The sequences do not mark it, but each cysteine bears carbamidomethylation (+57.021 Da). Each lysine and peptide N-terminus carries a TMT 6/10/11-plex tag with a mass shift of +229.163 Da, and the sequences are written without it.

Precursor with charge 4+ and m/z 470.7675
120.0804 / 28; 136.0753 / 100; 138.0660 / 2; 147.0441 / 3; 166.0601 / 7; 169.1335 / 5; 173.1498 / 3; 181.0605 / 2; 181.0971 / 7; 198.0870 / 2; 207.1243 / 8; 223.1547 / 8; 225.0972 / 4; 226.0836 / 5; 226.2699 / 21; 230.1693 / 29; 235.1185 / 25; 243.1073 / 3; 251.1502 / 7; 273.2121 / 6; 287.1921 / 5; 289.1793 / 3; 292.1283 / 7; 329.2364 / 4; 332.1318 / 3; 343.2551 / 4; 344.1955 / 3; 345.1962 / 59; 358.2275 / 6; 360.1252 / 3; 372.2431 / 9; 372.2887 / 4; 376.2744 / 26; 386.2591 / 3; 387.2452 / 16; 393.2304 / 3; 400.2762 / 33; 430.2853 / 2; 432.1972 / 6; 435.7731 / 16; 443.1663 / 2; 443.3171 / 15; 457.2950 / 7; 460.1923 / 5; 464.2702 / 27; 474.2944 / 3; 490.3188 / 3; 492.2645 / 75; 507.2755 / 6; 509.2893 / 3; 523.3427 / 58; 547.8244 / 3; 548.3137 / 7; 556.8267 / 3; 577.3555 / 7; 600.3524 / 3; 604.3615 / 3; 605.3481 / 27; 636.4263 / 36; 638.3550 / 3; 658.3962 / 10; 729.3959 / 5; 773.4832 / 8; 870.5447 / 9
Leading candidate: DFIYQNPHIFK 0.99
Monoisotopic mass: 1879.0398 Da
Precursor error: +0.6 ppm
Matched intensity: 72%
Bond coverage: 9 of 10
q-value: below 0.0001
Source protein: Protein arginine N-methyltransferase 3 (PRMT3, O60678)
Position in protein: 245-255
Protein's organism: Homo sapiens
Measured neutral mass: 1879.041 Da
Fragment matches: {"120.0804": "imm F", "136.0753": "imm Y", "207.1243": "internal PH-CO", "223.1547": "internal HI-CO", "230.1693": "intact tag", "235.1185": "internal PH", "243.1073": "internal QN", "251.1502": "internal HI", "292.1283": "internal YQ", "345.1962": "b1", "376.2744": "y1", "387.2452": "y4²⁺", "435.7731": "y5²⁺", "464.2702": "a2", "492.2645": "b2", "523.3427": "y2", "548.3137": "y7-NH3²⁺", "556.8267": "y7²⁺", "577.3555": "a3", "605.3481": "b3", "636.4263": "y3", "638.3550": "y8²⁺", "773.4832": "y4", "870.5447": "y5"}

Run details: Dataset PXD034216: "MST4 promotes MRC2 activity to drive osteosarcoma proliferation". Organism of origin: Homo sapiens. Recorded for this sample: strain: SaOS-2; material: osteosarcoma cells; tmt mix: MST4 overexpression and empty vector control, three replicates each. Digestion of the proteins employed trypsin. Tandem mass spectra were obtained on Orbitrap Fusion by means of HCD fragmentation.